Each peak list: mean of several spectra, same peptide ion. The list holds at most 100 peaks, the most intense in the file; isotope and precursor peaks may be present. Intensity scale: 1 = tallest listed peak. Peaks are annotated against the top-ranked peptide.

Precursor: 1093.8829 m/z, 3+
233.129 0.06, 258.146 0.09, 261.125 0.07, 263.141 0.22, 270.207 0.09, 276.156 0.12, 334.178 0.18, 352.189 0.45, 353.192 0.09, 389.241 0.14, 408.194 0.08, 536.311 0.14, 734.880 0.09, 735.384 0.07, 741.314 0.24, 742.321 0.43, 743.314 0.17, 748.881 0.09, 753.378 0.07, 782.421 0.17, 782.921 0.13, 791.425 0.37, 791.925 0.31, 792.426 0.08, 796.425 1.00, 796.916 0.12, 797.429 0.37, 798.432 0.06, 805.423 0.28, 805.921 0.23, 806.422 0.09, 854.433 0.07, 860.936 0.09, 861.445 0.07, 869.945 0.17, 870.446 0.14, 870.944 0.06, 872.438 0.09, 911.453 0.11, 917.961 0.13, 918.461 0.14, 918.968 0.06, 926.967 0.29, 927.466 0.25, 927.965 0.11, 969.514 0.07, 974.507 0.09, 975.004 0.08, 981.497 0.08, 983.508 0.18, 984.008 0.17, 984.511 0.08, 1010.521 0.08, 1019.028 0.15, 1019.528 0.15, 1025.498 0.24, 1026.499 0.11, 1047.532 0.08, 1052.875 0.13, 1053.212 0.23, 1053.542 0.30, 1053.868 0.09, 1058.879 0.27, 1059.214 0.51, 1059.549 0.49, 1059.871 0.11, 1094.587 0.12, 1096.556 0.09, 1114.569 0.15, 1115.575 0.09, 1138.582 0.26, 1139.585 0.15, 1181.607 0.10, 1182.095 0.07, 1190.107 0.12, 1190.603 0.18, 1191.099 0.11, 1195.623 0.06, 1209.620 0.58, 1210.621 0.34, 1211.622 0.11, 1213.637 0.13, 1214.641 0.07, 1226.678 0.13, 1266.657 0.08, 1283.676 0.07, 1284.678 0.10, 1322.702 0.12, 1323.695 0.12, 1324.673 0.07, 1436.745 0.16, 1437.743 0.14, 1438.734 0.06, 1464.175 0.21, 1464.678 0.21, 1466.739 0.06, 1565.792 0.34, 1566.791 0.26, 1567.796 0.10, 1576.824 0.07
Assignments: 276.16 y2 +EK, 389.24 y3 +I, 536.31 y4 +F, 796.43 y6 +PY, 911.45 y7 +D, 1025.50 y8 +N, 1138.58 y9 +L, 1209.62 y10 +A, 1322.70 y11 +I, 1436.75 y12 +N, 1565.79 y13 +E, 872.44 b8, 1114.57 b10 +LE, 1213.64 b11 +V, 1284.68 b12 +A, 258.15 y2-H2O, 742.32 b7-NH3, 854.43 b8-H2O, 1096.56 b10-H2O, 1195.62 b11-H2O, 1266.66 b12-H2O, 233.13 int(PY-CO), 261.13 int(PY), 408.19 int(PYF), 743.31 b7-NH3 isotope, 797.43 y6 isotope, 798.43 y6 2nd isotope, 1026.50 y8 isotope, 1115.58 b10 isotope, 1139.59 y9 isotope, 1210.62 y10 isotope, 1211.62 y10 2nd isotope, 1214.64 b11 isotope, 1323.70 y11 isotope, 1437.74 y12 isotope, 1438.73 y12 2nd isotope, 1566.79 y13 isotope, 1567.80 y13 2nd isotope
Call: ELGTKDDLLEVAM(cam)ELENIALNDPYFIEK, 85% or ELGTKDDLLEVAME(cam)LENIALNDPYFIEK, 15%
Molecular formula: C146H231N33O50S | Matched intensity: 41% | From protein: Citrate synthase (gltA, P0ABH7) | Taxon: Escherichia coli

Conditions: Material from Escherichia coli was analysed. The peptide ions were fragmented by HCD.